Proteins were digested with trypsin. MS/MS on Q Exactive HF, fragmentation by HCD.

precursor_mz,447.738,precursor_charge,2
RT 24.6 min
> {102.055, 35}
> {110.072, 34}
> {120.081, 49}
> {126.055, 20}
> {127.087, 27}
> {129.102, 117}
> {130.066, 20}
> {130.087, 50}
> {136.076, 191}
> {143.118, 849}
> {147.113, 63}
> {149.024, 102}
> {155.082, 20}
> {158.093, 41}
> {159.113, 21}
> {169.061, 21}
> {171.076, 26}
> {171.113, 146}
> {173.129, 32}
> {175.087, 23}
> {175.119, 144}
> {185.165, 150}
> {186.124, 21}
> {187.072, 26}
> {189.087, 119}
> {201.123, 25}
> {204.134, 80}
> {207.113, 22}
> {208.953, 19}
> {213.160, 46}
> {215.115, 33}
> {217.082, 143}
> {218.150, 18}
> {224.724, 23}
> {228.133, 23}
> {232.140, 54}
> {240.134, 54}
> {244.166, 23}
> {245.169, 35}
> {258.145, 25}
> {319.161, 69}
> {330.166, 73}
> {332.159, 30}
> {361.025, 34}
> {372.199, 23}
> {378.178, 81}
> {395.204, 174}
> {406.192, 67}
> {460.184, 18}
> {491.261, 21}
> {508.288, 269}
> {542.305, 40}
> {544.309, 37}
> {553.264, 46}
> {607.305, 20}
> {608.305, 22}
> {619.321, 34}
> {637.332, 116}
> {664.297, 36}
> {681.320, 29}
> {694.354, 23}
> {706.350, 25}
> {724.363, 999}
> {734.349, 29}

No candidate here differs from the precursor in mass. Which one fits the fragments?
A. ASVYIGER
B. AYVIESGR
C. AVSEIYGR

The answer is AVSEIYGR, option C. b and y ions matched to peaks: 3 for A, 2 for B and 8 for C.

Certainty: 99%
Labelled peaks: 175.119 = y1 +R | 232.140 = y2 +G | 395.204 = y3 +Y | 508.288 = y4 +I | 637.332 = y5 +E | 724.363 = y6 +S | 171.113 = b2 +AV | 258.145 = b3 +S | 158.093 = y1-NH3 | 215.115 = y2-NH3 | 378.178 = y3-NH3 | 491.261 = y4-NH3 | 619.321 = y5-H2O | 706.350 = y6-H2O | 240.134 = b3-H2O | 143.118 = a2 | 189.087 = SE-CO internal | 217.082 = SE internal | 330.166 = SEI internal | 102.055 = immonium E | 136.076 = immonium Y